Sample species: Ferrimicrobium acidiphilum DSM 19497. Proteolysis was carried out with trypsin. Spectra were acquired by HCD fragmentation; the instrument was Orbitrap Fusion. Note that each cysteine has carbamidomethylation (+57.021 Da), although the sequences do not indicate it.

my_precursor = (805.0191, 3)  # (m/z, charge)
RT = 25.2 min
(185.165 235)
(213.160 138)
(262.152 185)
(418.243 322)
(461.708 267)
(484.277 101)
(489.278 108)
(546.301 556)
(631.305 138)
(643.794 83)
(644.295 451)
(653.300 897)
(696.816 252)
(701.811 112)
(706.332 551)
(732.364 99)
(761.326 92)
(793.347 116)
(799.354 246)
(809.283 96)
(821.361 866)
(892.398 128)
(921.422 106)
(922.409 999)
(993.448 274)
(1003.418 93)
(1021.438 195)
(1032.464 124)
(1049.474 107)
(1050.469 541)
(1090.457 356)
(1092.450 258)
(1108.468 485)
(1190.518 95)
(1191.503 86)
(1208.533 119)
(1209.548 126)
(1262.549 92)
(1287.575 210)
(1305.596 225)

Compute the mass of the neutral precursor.
Subtract 1.00728 from the m/z and multiply the result by 3: 2412.035 Da.

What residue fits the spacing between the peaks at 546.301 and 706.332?
A difference of 160.031 is observed; it matches cysteine (C) with carbamidomethylation, residue mass 160.031.

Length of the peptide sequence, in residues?
24 amino acid residues.

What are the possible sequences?
LVN[+0.9840]GVM[+15.9949]TCESPGTGATN[+0.9840]CGAGVSR
Assignment confidence: 0.95

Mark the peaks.
a2	185.17
b2	213.16
y2	262.15
y4	418.24
y9++	461.71
b5	484.28
y5	489.28
y6	546.30
y14-H2O++	644.30
y14++	653.30
y15++	696.82
y7	706.33
b7	732.36
precursor-NH3+++	799.35
y8	821.36
b8	892.40
y9	922.41
y10	993.45
b9-H2O	1003.42
b9	1021.44
y11-H2O	1032.46
y11	1050.47
b10-H2O	1090.46
y22-NH3++	1092.45
b10	1108.47
y13-H2O	1190.52
y13-NH3	1191.50
y13	1208.53
b12	1262.55
y14-H2O	1287.58
y14	1305.60

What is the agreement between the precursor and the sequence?
By calculation the m/z is 805.0191, which means an error of 0.0 ppm.

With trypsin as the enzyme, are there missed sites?
No, none.

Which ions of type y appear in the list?
y2, y4, y5, y6, y7, y8, y9, y10, y11, y13, y14 and y15.

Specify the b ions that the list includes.
b2, b5, b7, b8, b9, b10 and b12.